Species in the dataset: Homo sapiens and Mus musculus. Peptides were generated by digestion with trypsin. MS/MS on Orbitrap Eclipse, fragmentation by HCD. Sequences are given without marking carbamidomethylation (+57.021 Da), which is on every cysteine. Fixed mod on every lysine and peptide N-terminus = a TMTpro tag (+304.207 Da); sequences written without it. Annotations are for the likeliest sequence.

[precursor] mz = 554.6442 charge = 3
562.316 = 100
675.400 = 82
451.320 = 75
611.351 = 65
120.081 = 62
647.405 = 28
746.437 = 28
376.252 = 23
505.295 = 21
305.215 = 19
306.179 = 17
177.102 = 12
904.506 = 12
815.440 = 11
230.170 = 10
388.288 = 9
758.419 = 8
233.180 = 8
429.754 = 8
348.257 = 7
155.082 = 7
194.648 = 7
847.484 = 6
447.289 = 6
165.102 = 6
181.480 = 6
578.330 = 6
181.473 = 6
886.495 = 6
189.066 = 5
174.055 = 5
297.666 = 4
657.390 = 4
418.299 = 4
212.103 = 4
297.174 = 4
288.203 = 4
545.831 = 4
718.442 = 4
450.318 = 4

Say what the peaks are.
y1 +K 451.320
y2 +C 611.351
y2 2+ 306.179
y3 +F 758.419
y4 +G 815.440
b1 +A 376.252
b2 +E 505.295
b3 +G 562.316
b4 +L 675.400
b5 +A 746.437
b6 +T 847.484
b7 +G 904.506
y2-NH3 2+ 297.666
b4-H2O 657.390
b7-H2O 886.495
a1 348.257
a4 647.405
a5 718.442
imm(F) 120.081
intact tag 305.215

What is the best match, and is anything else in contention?
AEGLATGFCK, secure, 99%

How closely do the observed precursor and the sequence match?
Error in ppm: +0.2 (calculated m/z 554.6441).

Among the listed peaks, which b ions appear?
b1, b2, b3, b4, b5, b6 and b7.

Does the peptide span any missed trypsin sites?
No site was missed.